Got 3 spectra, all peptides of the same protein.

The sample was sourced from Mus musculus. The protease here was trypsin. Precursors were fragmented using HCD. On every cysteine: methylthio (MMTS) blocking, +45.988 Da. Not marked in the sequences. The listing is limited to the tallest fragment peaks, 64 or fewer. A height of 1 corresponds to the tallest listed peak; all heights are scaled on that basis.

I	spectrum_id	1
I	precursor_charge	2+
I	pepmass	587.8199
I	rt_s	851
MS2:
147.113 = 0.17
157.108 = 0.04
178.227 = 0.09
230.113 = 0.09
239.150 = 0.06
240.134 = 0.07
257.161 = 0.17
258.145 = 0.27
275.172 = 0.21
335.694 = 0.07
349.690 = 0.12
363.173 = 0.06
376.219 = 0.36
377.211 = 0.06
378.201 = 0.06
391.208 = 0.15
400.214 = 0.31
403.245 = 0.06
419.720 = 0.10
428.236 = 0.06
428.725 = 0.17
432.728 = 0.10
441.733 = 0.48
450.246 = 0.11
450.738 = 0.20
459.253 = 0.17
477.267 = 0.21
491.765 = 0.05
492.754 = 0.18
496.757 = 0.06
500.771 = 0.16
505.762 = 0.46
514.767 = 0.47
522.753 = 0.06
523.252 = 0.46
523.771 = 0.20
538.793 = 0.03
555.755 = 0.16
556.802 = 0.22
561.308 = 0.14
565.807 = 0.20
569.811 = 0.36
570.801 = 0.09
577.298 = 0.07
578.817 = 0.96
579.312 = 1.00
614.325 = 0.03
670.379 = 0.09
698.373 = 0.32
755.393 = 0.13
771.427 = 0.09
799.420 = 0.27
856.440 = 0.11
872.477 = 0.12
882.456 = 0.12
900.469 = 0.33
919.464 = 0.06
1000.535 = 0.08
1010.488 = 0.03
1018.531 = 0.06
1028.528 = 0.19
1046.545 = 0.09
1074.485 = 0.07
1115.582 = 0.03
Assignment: RVFGTHTTQK
Confidence: 99%
Fragment annotation:
147.113 y1
275.172 y2
376.219 y3
477.267 y4
614.325 y5
919.464 y8
1018.531 y9
403.245 b3
561.308 b5
698.373 b6
349.690 b6^2+
799.420 b7
400.214 b7^2+
900.469 b8
450.738 b8^2+
1028.528 b9
514.767 b9^2+
257.161 y2-H2O
258.145 y2-NH3
459.253 y4-H2O
239.150 b2-NH3
391.208 b7-H2O^2+
882.456 b8-H2O
441.733 b8-H2O^2+
505.762 b9-H2O^2+
670.379 a6
771.427 a7
872.477 a8
1000.535 a9
578.817 p-H2O^2+
579.312 p-NH3^2+
230.113 TQ internal

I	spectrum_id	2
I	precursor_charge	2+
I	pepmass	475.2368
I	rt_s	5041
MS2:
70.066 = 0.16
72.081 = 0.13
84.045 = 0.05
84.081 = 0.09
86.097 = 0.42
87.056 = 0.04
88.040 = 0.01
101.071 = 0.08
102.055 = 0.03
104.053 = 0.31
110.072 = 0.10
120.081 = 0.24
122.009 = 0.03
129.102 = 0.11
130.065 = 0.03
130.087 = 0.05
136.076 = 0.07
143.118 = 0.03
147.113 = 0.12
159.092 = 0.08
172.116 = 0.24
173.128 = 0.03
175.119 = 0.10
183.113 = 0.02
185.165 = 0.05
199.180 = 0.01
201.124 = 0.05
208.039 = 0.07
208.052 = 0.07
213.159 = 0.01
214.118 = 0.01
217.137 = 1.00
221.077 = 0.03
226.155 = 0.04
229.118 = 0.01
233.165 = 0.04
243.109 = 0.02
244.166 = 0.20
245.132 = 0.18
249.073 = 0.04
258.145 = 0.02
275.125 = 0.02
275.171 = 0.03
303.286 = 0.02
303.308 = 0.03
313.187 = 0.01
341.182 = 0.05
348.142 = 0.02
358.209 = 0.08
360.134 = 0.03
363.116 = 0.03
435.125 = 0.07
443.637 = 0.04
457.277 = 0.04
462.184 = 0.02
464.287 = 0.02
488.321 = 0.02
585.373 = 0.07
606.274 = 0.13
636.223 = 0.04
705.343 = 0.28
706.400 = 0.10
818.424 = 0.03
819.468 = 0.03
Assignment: MIVCVNPK
Confidence: 99%
Fragment annotation:
147.113 y1
244.166 y2
358.209 y3
457.277 y4
606.274 y5
705.343 y6
818.424 y7
245.132 b2
129.102 y1-H2O
130.087 y1-NH3
226.155 y2-H2O
341.182 y3-NH3
217.137 a2
185.165 IV-CO internal
213.159 IV internal
214.118 VN internal
221.077 VC-CO internal
249.073 VC internal
348.142 VCV internal
363.116 CVN internal
462.184 VCVN internal
70.066 immonium P
72.081 immonium V
84.081 immonium K-NH3
86.097 immonium L/I
87.056 immonium N
104.053 immonium M

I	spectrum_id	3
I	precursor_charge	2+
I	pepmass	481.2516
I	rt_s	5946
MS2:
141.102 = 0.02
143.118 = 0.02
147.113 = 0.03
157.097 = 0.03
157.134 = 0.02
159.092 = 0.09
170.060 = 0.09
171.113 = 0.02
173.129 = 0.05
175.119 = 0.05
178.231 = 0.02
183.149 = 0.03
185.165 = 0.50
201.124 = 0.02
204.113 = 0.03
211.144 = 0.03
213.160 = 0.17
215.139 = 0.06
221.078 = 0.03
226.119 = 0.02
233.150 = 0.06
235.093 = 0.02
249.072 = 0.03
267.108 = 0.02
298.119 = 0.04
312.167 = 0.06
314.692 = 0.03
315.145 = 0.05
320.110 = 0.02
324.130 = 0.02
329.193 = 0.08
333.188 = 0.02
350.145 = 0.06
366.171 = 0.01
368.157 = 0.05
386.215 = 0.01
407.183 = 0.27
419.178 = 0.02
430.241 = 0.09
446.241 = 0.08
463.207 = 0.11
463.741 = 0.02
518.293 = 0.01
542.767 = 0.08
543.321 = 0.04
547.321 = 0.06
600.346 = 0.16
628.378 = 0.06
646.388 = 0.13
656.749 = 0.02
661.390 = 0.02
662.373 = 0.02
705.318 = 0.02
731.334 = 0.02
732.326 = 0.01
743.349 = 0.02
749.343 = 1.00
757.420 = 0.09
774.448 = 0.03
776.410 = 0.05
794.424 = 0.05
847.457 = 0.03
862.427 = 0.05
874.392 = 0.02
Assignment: VICGLTPGR
Confidence: 99%
Fragment annotation:
175.119 y1
329.193 y3
430.241 y4
543.321 y5
600.346 y6
749.343 y7
862.427 y8
213.160 b2
419.178 b4
312.167 y3-NH3
731.334 y7-H2O
366.171 y7-H2O^2+
185.165 a2
143.118 GL-CO internal
171.113 GL internal
215.139 LT internal
320.110 ICG internal

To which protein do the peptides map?
Kinesin-like protein KIF23 (Kif23, E9Q5G3).

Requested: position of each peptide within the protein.
RVFGTHTTQK (77-86), MIVCVNPK (409-416), VICGLTPGR (445-453).

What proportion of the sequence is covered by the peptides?
Of 953 residues, they cover 27 (3%).